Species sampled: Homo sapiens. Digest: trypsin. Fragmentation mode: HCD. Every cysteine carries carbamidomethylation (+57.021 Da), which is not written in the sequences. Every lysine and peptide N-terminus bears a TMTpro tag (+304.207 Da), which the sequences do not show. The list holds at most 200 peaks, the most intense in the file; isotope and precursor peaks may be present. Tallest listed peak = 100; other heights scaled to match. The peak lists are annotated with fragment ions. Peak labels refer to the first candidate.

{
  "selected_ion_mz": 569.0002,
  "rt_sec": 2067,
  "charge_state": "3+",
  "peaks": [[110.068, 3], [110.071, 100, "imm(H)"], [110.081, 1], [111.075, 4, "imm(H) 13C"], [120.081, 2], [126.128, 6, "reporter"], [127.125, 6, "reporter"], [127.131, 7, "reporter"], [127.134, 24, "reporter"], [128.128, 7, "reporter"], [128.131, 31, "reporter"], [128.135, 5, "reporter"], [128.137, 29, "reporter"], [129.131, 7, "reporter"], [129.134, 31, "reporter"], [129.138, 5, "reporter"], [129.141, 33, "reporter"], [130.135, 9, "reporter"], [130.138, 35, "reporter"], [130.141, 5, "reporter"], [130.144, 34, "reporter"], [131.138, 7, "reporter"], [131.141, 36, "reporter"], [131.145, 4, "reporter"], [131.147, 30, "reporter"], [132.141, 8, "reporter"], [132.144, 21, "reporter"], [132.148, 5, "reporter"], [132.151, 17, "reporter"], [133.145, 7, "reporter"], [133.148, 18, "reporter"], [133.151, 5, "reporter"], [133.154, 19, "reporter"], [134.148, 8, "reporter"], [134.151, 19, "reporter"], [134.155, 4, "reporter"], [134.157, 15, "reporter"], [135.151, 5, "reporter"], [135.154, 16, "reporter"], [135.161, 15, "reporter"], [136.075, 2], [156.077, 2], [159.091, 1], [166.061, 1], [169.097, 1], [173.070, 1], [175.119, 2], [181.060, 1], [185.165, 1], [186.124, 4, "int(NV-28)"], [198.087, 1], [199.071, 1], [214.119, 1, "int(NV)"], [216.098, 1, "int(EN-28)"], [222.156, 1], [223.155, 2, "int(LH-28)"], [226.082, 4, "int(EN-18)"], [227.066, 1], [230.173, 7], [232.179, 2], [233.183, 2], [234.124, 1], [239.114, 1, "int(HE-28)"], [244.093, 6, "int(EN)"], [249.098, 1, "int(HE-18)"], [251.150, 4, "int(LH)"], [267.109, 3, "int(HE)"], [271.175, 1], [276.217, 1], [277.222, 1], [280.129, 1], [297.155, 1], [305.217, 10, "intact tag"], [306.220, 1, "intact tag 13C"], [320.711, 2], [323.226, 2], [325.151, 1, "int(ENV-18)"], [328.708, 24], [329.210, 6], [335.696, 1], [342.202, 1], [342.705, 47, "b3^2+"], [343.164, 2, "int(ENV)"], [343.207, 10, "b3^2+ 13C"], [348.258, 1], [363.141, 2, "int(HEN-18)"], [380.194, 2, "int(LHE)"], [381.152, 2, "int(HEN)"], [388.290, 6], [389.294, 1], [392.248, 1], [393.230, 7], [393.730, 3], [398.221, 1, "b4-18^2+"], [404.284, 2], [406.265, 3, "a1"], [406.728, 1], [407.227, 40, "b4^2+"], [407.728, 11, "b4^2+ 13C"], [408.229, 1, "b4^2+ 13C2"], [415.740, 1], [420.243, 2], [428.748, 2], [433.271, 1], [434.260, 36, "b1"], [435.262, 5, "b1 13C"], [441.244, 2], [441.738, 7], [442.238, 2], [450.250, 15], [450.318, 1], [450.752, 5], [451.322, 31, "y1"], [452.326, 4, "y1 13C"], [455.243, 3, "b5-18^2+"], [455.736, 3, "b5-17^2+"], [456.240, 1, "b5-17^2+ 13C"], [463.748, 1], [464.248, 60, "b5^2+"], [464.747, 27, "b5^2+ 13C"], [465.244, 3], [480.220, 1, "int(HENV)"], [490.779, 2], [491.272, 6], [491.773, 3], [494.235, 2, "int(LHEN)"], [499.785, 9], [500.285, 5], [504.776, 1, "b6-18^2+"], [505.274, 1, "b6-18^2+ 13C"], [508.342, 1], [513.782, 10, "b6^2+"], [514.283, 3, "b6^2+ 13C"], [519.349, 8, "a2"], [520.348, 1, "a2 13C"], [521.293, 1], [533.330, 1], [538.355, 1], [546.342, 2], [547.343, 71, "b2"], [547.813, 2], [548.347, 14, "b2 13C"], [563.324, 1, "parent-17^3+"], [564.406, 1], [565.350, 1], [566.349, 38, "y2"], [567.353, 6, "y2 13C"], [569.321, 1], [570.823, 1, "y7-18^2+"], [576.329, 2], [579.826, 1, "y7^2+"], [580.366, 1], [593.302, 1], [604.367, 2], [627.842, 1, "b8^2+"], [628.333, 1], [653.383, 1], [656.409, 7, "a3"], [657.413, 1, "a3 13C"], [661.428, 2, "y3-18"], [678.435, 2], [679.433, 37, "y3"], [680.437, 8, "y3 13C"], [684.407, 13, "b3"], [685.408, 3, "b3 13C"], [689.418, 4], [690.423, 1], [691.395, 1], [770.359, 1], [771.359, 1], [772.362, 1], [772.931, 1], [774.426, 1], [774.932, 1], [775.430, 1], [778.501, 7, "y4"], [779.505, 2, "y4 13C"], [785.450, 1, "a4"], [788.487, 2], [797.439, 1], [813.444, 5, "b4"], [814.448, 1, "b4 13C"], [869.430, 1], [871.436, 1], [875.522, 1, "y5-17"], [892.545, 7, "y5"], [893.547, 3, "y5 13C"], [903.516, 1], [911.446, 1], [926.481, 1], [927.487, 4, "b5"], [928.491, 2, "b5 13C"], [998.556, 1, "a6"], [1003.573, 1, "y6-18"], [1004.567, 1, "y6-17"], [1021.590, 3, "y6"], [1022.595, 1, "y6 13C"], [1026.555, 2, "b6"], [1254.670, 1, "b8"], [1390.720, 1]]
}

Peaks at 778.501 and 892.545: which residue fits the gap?
Peak-to-peak difference 114.044; matches asparagine (N), residue mass 114.043.

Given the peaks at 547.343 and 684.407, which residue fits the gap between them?
For a gap of 137.064, the match is histidine (H), with residue mass 137.059.

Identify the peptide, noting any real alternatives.
ELHENVLDK
How sure: almost certain, 99%

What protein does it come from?
17S U2 SnRNP complex component HTATSF1 (HTATSF1, O43719), residues 582 to 590.